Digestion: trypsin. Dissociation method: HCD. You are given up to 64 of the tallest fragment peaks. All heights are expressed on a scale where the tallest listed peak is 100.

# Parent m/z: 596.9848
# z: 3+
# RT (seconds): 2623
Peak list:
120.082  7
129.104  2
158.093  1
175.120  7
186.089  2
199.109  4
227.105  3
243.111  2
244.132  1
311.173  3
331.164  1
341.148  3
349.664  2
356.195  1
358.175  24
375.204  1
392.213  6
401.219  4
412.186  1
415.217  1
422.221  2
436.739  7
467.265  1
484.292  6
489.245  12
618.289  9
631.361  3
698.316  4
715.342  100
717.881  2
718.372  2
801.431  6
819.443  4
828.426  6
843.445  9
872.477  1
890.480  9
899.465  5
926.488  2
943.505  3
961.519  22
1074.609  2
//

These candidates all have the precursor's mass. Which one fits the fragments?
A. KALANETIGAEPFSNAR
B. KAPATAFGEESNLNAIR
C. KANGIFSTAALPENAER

C, namely KANGIFSTAALPENAER. Matched b and y ion counts: 1 for A, 1 for B and 14 for C.

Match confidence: near certain
Assigned peaks:
- imm. F, 120.082
- y1-NH3, 158.093
- y1, 175.120
- int. AN, 186.089
- int. PE-CO, 199.109
- int. PE, 227.105
- int. ANG, 243.111
- int. TAA, 244.132
- int. STAA, 331.164
- int. PEN, 341.148
- y6-NH3²⁺, 349.664
- int. ANGI, 356.195
- y6²⁺, 358.175
- y3, 375.204
- b8-H2O²⁺, 401.219
- int. PENA, 412.186
- b9-H2O²⁺, 436.739
- b5-NH3, 467.265
- b5, 484.292
- y4, 489.245
- y5, 618.289
- b6, 631.361
- y6-NH3, 698.316
- y6, 715.342
- b8-H2O, 801.431
- b8, 819.443
- y7, 828.426
- b9-H2O, 872.477
- b9, 890.480
- y8, 899.465
- b10-H2O, 943.505
- b10, 961.519
- b11, 1074.609